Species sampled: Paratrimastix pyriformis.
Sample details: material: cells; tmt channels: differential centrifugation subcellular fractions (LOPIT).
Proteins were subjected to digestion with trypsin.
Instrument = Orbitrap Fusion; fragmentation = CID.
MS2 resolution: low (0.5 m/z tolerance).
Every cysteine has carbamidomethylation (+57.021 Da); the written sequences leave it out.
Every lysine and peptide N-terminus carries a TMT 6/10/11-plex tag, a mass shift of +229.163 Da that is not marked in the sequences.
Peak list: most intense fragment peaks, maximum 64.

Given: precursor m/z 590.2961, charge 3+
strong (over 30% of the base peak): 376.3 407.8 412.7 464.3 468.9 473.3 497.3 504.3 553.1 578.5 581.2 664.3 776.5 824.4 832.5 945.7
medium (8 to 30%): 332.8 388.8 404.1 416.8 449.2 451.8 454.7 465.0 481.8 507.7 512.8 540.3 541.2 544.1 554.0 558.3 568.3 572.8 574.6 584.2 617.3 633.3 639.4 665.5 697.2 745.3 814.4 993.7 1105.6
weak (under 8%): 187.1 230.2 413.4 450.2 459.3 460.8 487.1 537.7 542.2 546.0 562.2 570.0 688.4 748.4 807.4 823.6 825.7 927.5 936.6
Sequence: SAGGDQSLCCQK (confidence 99%)
Molecular formula: C65[13C]8H123N19[15N]2O25S2; Mass error: +0.9 ppm; Intensity explained: 60%; Bonds covered: 7 of 11
Identified fragments:
* 376.3 = y1+
* 504.3 = y2+
* 664.3 = y3+
* 332.8 = y3++
* 824.4 = y4+
* 412.7 = y4++
* 512.8 = y6++
* 617.3 = b5+
* 745.3 = b6+
* 832.5 = b7+
* 416.8 = b7++
* 945.7 = b8+
* 473.3 = b8++
* 1105.6 = b9+
* 553.1 = b9++
* 633.3 = b10++
* 697.2 = b11++
* 807.4 = y4-NH3+
* 814.4 = b7-H2O+
* 407.8 = b7-H2O++
* 927.5 = b8-H2O+
* 464.3 = b8-H2O++
* 688.4 = b11-H2O++
* 665.5 = y3+ isotope